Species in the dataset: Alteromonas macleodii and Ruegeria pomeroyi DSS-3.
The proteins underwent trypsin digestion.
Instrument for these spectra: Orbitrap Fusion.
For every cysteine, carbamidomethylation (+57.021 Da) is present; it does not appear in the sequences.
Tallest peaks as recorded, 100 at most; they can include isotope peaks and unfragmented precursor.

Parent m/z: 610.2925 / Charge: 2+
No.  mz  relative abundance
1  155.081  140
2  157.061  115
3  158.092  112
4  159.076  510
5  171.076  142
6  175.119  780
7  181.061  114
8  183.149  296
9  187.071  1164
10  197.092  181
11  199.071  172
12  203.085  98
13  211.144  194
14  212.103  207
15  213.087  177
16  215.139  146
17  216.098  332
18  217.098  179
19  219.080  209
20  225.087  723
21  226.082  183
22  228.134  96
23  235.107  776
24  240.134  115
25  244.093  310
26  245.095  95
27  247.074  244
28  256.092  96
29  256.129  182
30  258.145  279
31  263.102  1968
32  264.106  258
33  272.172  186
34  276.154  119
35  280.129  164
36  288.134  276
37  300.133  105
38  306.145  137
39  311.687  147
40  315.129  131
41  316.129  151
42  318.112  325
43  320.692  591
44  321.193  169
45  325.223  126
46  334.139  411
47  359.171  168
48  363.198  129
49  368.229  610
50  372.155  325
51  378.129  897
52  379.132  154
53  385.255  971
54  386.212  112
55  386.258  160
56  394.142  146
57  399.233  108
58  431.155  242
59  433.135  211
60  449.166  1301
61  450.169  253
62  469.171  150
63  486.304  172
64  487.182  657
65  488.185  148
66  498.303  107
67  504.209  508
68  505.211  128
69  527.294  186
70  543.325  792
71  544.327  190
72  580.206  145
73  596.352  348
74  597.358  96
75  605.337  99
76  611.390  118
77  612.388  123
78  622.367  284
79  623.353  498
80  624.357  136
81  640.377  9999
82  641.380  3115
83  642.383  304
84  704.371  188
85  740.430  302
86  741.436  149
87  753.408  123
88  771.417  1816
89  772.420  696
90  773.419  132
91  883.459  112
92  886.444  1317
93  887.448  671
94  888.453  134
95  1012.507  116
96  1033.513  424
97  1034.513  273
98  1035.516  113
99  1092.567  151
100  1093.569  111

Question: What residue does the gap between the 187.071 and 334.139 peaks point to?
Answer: The difference is 147.068, which corresponds to phenylalanine (F), residue mass 147.068.

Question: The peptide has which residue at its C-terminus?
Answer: Arginine, symbol R.

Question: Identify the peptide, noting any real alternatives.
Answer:
#1 ADFDMPGTPIR (very high)

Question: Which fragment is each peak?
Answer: y1 +R (175.12) | y3 +PI (385.26) | y4 +T (486.30) | y5 +G (543.33) | y6 +P (640.38) | y6^2 (320.69) | y7 +M (771.42) | y7^2 (386.21) | y8 +D (886.44) | y9 +F (1033.51) | b2 +AD (187.07) | b3 +F (334.14) | b4 +D (449.17) | b5 +M (580.21) | y1-17 (158.09) | y3-17 (368.23) | y6-18 (622.37) | y6-17 (623.35) | y6-18^2 (311.69) | y7-18 (753.41) | b3-18 (316.13) | b4-18 (431.16) | a2 (159.08) | a3 (306.15) | internal PG (155.08) | internal PI-28 (183.15) | internal PI (211.14) | internal DM-28 (219.08) | internal DF-28 (235.11) | internal DM (247.07) | internal PGT (256.13) | internal DF (263.10) | internal DFD (378.13) | internal FDM (394.14) | internal DF+i (264.11) | y6^2+i (321.19) | internal DFD+i (379.13) | y3+i (386.26) | b4+i (450.17) | y5+i (544.33) | y6-17+i (624.36) | y6+i (641.38) | y6+2i (642.38) | y7+i (772.42) | y7+2i (773.42) | y8+i (887.45) | y8+2i (888.45) | y9+i (1034.51) | y9+2i (1035.52)

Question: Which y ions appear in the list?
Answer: y1, y3, y4, y5, y6, y7, y8 and y9.

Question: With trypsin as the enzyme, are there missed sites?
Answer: No site was missed.

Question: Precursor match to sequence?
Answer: The calculated m/z comes out at 610.2924, for an error of +0.1 ppm.